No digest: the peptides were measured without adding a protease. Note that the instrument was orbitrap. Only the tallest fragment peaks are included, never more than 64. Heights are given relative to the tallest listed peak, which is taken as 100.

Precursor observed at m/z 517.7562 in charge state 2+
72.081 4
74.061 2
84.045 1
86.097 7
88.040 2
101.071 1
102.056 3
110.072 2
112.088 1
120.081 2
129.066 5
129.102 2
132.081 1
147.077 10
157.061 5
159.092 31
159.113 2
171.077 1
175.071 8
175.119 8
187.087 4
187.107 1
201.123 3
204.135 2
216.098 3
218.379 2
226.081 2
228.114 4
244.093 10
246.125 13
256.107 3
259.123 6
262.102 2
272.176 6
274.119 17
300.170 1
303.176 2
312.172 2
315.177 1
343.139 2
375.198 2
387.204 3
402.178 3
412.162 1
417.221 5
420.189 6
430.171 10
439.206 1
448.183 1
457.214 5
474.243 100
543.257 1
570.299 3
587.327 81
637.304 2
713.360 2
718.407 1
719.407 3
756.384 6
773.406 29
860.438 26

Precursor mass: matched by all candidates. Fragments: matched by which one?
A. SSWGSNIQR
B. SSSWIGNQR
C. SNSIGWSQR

B - SSSWIGNQR.

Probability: 0.99
Annotation: 175.119 (y1); 303.176 (y2); 417.221 (y3); 474.243 (y4); 587.327 (y5); 773.406 (y6); 387.204 (y6++); 860.438 (y7); 175.071 (b2); 262.102 (b3); 448.183 (b4); 457.214 (y4-NH3); 570.299 (y5-NH3); 756.384 (y6-NH3); 157.061 (b2-H2O); 244.093 (b3-H2O); 430.171 (b4-H2O); 543.257 (b5-H2O); 147.077 (a2); 420.189 (a4); 246.125 (internal SW-CO); 256.107 (internal SW-H2O); 272.176 (internal WI-CO); 274.119 (internal SW); 300.170 (internal WI); 84.045 (immonium Q-NH3); 86.097 (immonium L/I); 101.071 (immonium Q); 112.088 (immonium R-NH3); 159.092 (immonium W)